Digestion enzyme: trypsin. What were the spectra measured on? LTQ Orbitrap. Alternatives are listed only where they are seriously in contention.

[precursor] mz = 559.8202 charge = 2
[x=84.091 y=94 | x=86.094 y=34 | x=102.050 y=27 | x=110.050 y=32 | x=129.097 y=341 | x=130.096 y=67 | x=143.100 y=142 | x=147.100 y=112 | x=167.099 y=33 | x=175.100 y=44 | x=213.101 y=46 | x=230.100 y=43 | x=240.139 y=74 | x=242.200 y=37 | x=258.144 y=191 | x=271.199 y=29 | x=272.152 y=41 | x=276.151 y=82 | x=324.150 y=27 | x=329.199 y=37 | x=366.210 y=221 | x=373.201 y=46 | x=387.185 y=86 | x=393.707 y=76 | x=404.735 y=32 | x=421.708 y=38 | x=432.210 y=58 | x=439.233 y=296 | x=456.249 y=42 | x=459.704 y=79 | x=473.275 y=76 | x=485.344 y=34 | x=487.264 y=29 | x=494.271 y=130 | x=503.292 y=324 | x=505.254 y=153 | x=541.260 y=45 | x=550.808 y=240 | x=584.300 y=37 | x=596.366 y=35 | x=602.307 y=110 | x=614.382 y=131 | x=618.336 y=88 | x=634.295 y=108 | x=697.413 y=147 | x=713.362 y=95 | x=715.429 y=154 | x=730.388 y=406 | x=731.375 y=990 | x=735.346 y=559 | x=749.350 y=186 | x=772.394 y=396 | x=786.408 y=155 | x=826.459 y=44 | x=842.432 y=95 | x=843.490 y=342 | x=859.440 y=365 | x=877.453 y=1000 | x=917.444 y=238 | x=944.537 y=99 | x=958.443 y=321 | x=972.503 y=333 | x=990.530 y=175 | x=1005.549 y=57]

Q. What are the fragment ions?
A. y_2 +EK 276.151, y_4 +TQ 505.254, y_5 +E 634.295, y_6 +T 735.346, y_7 +K[Methyl] 877.453, y_7++ 439.233, y_8 +K 1005.549, y_8++ 503.292, b_4 485.344, b_5 +E 614.382, b_6 +T 715.429, b_7 +Q 843.490, y_2-H2O 258.144, y_3-NH3 387.185, y_7-H2O 859.440, y_8-H2O++ 494.271, b_5-H2O 596.366, b_6-H2O 697.413, b_7-NH3 826.459, prec-H2O++ 550.808, imm. L/I 86.094

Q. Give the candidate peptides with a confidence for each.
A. LKK[Methyl]TETQEK [0.90]

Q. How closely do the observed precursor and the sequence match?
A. From the calculated m/z, 559.8244, an error of -7.5 ppm follows.

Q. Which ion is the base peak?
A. m/z 877.453 is assigned as y_7, that is, the last 7 residues (KTETQEK), charge 1+.

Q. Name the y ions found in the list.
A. y2, y4, y5, y6, y7 and y8.

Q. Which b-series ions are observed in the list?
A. b4, b5, b6 and b7.